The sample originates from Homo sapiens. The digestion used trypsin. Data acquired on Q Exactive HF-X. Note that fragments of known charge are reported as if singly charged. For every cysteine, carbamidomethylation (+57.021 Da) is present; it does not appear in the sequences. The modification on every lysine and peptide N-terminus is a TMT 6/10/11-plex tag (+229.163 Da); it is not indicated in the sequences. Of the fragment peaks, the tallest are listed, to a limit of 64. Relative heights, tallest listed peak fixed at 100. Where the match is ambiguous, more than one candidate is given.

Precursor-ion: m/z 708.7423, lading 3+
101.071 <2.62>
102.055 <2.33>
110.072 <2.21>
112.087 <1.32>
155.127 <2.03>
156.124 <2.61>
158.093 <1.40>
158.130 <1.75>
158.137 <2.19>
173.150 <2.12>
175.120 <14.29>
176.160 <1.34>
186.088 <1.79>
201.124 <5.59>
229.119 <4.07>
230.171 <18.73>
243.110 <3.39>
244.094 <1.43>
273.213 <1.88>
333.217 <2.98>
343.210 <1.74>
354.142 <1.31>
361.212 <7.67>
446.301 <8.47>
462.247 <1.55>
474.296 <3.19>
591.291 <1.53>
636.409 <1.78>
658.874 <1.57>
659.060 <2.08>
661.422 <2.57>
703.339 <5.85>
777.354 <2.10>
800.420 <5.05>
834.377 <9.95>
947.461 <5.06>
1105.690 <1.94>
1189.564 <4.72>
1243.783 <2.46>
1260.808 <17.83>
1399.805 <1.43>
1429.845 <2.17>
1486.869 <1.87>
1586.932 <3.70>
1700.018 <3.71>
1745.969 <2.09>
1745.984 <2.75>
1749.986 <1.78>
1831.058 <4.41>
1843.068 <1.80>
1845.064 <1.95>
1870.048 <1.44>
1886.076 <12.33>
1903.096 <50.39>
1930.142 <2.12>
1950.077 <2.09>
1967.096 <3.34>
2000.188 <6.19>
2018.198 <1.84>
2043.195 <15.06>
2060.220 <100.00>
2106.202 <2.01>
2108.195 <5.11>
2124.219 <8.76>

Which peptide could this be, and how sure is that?
MIM[Oxidation]QDKLEKER
Certainty: confident
Could also be: none close

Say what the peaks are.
{"y1": 175.120, "y3": 661.422, "y6": 1260.808, "b1": 361.212, "b2": 474.296, "y1-NH3": 158.093, "y6-NH3": 1243.783, "y8-NH3": 1486.869, "y9-CH4SO": 1586.932, "y10-CH4SO": 1700.018, "b5-CH4SO": 800.420, "b7-H2O++": 658.874, "b8-CH4SO": 1399.805, "a1": 333.217, "a2": 446.301, "p": 2124.219, "imm(Q)": 101.071, "imm(E)": 102.055, "imm(R-NH3)": 112.087, "whole tag": 230.171}

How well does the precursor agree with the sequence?
The computed m/z is 708.7423; the error is therefore 0.0 ppm.

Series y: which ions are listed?
y1, y3 and y6.